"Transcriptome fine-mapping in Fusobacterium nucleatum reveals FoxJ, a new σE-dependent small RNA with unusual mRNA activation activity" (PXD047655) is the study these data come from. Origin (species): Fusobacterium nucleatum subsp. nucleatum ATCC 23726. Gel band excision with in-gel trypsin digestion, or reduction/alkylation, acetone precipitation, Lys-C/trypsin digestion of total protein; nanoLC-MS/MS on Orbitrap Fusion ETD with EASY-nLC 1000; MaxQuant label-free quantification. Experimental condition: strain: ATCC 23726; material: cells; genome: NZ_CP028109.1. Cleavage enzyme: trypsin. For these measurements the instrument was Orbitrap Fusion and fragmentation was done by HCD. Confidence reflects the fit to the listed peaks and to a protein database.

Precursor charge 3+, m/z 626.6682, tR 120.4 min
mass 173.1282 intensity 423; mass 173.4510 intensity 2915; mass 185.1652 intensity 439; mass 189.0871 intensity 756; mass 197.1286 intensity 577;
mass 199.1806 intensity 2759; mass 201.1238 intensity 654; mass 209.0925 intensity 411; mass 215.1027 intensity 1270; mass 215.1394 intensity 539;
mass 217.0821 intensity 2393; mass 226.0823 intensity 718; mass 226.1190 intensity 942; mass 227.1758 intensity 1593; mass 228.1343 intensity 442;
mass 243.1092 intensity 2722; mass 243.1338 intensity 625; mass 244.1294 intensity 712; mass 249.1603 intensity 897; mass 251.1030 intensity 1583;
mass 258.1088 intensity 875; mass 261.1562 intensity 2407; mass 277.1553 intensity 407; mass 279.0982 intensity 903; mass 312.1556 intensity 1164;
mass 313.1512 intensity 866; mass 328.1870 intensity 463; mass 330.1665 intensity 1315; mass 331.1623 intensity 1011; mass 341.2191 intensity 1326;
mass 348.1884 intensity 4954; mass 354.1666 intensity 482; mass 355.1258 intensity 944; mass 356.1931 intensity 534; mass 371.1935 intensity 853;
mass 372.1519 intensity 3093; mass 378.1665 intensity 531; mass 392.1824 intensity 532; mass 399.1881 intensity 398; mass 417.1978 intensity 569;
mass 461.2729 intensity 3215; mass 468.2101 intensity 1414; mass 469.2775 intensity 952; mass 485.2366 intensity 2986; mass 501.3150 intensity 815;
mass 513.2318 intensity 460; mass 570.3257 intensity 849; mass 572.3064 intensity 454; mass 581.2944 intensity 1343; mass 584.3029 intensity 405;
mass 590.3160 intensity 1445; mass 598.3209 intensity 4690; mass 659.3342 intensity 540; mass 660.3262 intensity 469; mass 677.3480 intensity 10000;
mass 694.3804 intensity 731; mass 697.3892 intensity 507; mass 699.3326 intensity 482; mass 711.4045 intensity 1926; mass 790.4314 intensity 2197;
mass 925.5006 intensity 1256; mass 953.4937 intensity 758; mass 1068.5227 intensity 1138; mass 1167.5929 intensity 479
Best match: IINQEIVDYISEISNK - secure
Modifications: none
Elemental formula: C83H136N20O29
Theoretical neutral mass: 1876.9782 Da
Precursor error: +2.4 ppm
Share of listed intensity explained: 86%
Backbone bonds with an ion: 13 of 15
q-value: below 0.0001
From protein: GTPase HflX (hflX, D5RDR1)
Residues: 30-45
Neutral mass: 1876.983 Da
Order taken from the database: N15-K16
Fragment assignments:
mass 173.1282 intensity 423 id IS-CO internal; mass 173.4510 intensity 2915 id ?; mass 185.1652 intensity 439 id ?; mass 189.0871 intensity 756 id SE-CO internal; mass 197.1286 intensity 577 id ?;
mass 199.1806 intensity 2759 id a2; mass 201.1238 intensity 654 id IS internal; mass 209.0925 intensity 411 id ?; mass 215.1027 intensity 1270 id VD internal; mass 215.1394 intensity 539 id EI-CO internal;
mass 217.0821 intensity 2393 id SE internal; mass 226.0823 intensity 718 id ?; mass 226.1190 intensity 942 id ?; mass 227.1758 intensity 1593 id b2; mass 228.1343 intensity 442 id IN internal;
mass 243.1092 intensity 2722 id NQ internal; mass 243.1338 intensity 625 id EI internal; mass 244.1294 intensity 712 id y2-NH3; mass 249.1603 intensity 897 id YI-CO internal; mass 251.1030 intensity 1583 id DY-CO internal;
mass 258.1088 intensity 875 id QE internal; mass 261.1562 intensity 2407 id y2; mass 277.1553 intensity 407 id YI internal; mass 279.0982 intensity 903 id DY internal; mass 312.1556 intensity 1164 id ISE-H2O internal;
mass 313.1512 intensity 866 id ?; mass 328.1870 intensity 463 id IVD internal; mass 330.1665 intensity 1315 id ISE internal; mass 331.1623 intensity 1011 id y3-NH3; mass 341.2191 intensity 1326 id b3;
mass 348.1884 intensity 4954 id y3; mass 354.1666 intensity 482 id ?; mass 355.1258 intensity 944 id ?; mass 356.1931 intensity 534 id INQ internal; mass 371.1935 intensity 853 id QEI internal;
mass 372.1519 intensity 3093 id NQE internal; mass 378.1665 intensity 531 id VDY internal; mass 392.1824 intensity 532 id DYI internal; mass 399.1881 intensity 398 id ?; mass 417.1978 intensity 569 id SEIS internal;
mass 461.2729 intensity 3215 id y4; mass 468.2101 intensity 1414 id ?; mass 469.2775 intensity 952 id b4; mass 485.2366 intensity 2986 id INQE internal; mass 501.3150 intensity 815 id ?;
mass 513.2318 intensity 460 id ?; mass 570.3257 intensity 849 id a5; mass 572.3064 intensity 454 id y5-H2O; mass 581.2944 intensity 1343 id b5-NH3; mass 584.3029 intensity 405 id y10^2+;
mass 590.3160 intensity 1445 id y5; mass 598.3209 intensity 4690 id b5; mass 659.3342 intensity 540 id y6-H2O; mass 660.3262 intensity 469 id y6-NH3; mass 677.3480 intensity 10000 id y6;
mass 694.3804 intensity 731 id b6-NH3; mass 697.3892 intensity 507 id ?; mass 699.3326 intensity 482 id ?; mass 711.4045 intensity 1926 id b6; mass 790.4314 intensity 2197 id y7;
mass 925.5006 intensity 1256 id b8; mass 953.4937 intensity 758 id y8; mass 1068.5227 intensity 1138 id y9; mass 1167.5929 intensity 479 id y10